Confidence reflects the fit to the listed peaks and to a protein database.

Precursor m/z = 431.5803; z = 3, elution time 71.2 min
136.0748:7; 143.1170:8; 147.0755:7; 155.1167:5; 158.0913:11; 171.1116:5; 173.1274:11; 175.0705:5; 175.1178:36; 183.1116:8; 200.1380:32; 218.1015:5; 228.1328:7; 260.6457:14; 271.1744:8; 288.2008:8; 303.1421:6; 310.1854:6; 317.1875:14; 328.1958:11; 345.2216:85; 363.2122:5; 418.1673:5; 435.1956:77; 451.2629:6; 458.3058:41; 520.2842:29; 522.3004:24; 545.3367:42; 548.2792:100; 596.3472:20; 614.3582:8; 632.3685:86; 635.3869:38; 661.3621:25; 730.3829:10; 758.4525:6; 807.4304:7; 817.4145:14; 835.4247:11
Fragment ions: y1 +R = 175.12, y2 +L = 288.20, y3 +G = 345.22, y4 +L = 458.31, y5 +S = 545.34, y6 +S = 632.37, b3 +YRD = 435.20, b3²⁺ = 218.10, b4 +L = 548.28, b5 +I = 661.36, b7 +SS = 835.42, y1-NH3 = 158.09, y2-NH3 = 271.17, y3-NH3 = 328.20, y6-H2O = 614.36, b2-NH3 = 303.14, b3-NH3 = 418.17, b6-H2O = 730.38, b7-H2O = 817.41, a4 = 520.28, a7 = 807.43, int LG-CO = 143.12, int SS-CO = 147.08, int LG = 171.11, int SS = 175.07, imm. Y = 136.07
Candidates: {"YRDLISSLGLR": "firm"}
PTMs: none
Molecular formula: C57H97N17O17
Theoretical neutral mass: 1291.7248 Da
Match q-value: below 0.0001
Taxon: Streptococcus mutans

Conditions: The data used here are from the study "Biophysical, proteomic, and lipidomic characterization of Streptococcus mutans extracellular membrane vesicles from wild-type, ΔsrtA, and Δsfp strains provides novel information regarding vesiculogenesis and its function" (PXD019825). Sample: Streptococcus mutans serotype C. Bligh and Dyer protein extraction, trypsin/Lys-C digestion, nanoLC on C18 with a 260 min gradient, Q Exactive HF Orbitrap, label-free, data-dependent acquisition. Sample conditions: material: cytoplasmic membrane; medium: Terleckyj defined medium; genotype: srtA deletion. Digestion was done with trypsin. Which instrument? Q Exactive HF.